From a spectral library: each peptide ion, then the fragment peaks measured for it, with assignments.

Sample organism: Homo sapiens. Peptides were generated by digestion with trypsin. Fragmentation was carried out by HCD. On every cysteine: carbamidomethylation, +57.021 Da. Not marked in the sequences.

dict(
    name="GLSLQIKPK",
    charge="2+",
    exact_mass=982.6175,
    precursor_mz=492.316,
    ions=[(110.072,4),(120.081,4),(129.066,4),(129.103,44,"y1-H2O"),(130.087,6,"y1-NH3"),(143.118,100,"a2"),(147.113,11,"y1"),(155.118,4),(171.113,39,"b2"),(173.129,46,"int LS-CO"),(175.119,6),(183.113,3,"int LS-H2O"),(185.129,3),(196.145,5),(197.129,4),(201.124,21,"int LS"),(213.123,6),(214.155,7,"int LQ-CO"),(223.108,3),(224.140,7),(225.124,4),(226.156,28,"y2-H2O"),(240.135,26,"b3-H2O"),(242.150,26,"int LQ"),(242.187,13,"int IK"),(244.166,69,"y2"),(258.146,30,"b3"),(298.200,6),(298.694,6,"y5-NH3++"),(307.208,4,"y5++"),(308.198,7),(311.173,6,"int SLQ-H2O"),(325.224,11),(329.183,37,"int SLQ"),(343.234,3,"a4"),(352.235,12),(353.217,15,"b4-H2O"),(354.254,7),(355.234,8,"y3-NH3"),(363.748,4,"y6++"),(370.246,5,"int QIK"),(371.229,3,"b4"),(372.262,25,"y3"),(397.246,3),(398.259,3,"y7-H2O++"),(407.265,13,"y7++"),(414.273,5),(442.267,17,"int LSLQ"),(464.251,6),(474.798,5),(481.280,6,"b5-H2O"),(482.268,3),(483.317,3,"prec-H2O++"),(485.347,29,"y4"),(499.289,4,"b5"),(578.369,4),(594.363,4,"b6-H2O"),(595.395,15),(596.380,30,"y5-NH3"),(612.371,3,"b6"),(613.405,44,"y5"),(726.490,24,"y6"),(757.388,3),(813.522,48,"y7")]
)
ID confidence: very high, 99%

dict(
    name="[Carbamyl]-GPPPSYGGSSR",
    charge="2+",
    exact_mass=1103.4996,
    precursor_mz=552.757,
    ions=[(181.060,3),(195.113,6,"int PP"),(198.087,24,"b2"),(223.106,2),(230.113,6),(249.098,5),(252.134,4),(278.111,3,"int YGG"),(281.200,2),(287.149,3),(295.140,3,"b3"),(364.248,3),(405.690,11,"y8++"),(435.283,5),(454.216,69,"y9++"),(458.740,3),(463.226,13,"y5"),(478.786,3),(479.345,3),(502.742,63,"y10++"),(508.309,2),(522.390,2),(522.738,2),(523.783,10),(525.858,14),(530.303,3),(530.657,8),(530.989,7),(531.325,4),(532.845,17),(536.334,10),(539.872,4),(545.985,2),(546.321,4),(546.655,3),(550.379,13),(565.333,3),(626.287,9,"y6"),(628.366,3),(659.866,4),(696.427,3),(696.931,3),(699.396,4),(704.454,8),(713.316,11,"y7"),(786.427,5),(787.429,5),(804.500,5),(810.372,84,"y8"),(855.422,2),(868.518,3),(869.440,5),(874.595,3),(889.422,3,"y9-H2O"),(890.407,4),(903.567,4),(907.424,100,"y9"),(930.473,8),(936.542,3),(937.542,3),(956.475,16),(958.483,4),(963.524,5),(986.498,3)]
)
ID confidence: very high, 99%